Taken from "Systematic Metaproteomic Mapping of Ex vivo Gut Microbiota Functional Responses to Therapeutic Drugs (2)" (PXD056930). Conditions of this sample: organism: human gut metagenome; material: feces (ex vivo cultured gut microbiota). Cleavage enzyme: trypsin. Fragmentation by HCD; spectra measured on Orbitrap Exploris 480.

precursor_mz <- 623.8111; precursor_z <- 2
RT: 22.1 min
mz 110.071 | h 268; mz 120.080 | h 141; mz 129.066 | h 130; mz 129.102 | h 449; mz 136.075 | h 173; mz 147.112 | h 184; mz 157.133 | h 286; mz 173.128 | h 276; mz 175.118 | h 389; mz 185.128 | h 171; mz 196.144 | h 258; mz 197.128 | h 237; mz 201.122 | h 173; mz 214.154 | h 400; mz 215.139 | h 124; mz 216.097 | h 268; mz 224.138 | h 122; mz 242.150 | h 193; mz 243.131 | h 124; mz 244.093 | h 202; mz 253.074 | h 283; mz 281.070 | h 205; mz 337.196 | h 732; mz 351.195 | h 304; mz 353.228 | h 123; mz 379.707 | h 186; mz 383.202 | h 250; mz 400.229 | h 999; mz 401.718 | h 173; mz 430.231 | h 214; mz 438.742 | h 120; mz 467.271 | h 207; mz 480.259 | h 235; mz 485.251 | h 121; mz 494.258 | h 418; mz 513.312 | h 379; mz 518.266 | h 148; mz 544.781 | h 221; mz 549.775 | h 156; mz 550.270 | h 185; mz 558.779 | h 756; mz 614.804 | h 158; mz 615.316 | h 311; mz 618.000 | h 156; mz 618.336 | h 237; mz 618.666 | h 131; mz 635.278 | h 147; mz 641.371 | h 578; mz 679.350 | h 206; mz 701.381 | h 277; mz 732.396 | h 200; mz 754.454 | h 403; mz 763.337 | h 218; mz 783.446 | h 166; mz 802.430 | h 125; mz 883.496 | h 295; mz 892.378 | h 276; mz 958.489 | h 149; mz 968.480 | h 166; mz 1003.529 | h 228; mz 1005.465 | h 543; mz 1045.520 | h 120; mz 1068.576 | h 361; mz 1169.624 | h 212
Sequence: QILEQEEMAR 0.85; alternatively another sequence or form 0.15
Modifications: none | Theoretical neutral mass: 1245.6023 Da | Precursor mass error: +4.3 ppm | Intensity explained: 15% | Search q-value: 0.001 | Measured neutral mass: 1245.608 Da | Cleavage: one end was not made by the enzyme | Order not fixed by the main ion series: Q1-I2, E6-A9
Peak identities:
175.118 → y1
214.154 → a2
224.138 → b2-H2O
242.150 → b2
614.804 → precursor-H2O++
635.278 → y5
763.337 → y6
892.378 → y7
1005.465 → y8